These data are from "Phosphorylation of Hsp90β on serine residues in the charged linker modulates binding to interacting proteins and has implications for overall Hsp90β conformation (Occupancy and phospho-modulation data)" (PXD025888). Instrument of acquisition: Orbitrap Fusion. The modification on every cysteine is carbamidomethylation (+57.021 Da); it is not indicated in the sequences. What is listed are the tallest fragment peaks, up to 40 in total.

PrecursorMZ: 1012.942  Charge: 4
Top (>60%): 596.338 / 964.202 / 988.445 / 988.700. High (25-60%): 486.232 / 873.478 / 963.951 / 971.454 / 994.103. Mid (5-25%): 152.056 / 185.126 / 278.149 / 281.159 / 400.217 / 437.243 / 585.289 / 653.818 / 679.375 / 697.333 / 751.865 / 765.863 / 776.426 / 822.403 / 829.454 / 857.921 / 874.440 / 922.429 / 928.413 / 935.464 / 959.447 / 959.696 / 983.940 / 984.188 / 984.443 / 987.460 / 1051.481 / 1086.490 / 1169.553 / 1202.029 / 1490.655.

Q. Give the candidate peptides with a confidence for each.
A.
1) NR(+10)PGLSYHYAHSHLAEEEGEDK(+8)EDS(ph)QPPT(ph)PVSQR(+10) 99%

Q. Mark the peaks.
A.
mz,ion
185.126,y(1)
400.217,y(3)
596.338,y(5)
971.454,y(8)
486.232,y(8)++
281.159,b(2)
935.464,b(8)
585.289,b(10)++
653.818,b(11)++
697.333,b(12)++
765.863,b(13)++
822.403,b(14)++
857.921,b(15)++
1051.481,b(18)++
1202.029,b(21)++
928.413,b(24)+++
679.375,y(6)-H3PO4
776.426,y(7)-H3PO4
873.478,y(8)-H3PO4
437.243,y(8)-H3PO4++
1490.655,b(26)-H3PO4++
988.445,parent-H3PO4++++
988.700,parent-H3PO4++++ isotope

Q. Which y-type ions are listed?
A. y1, y3, y5 and y8.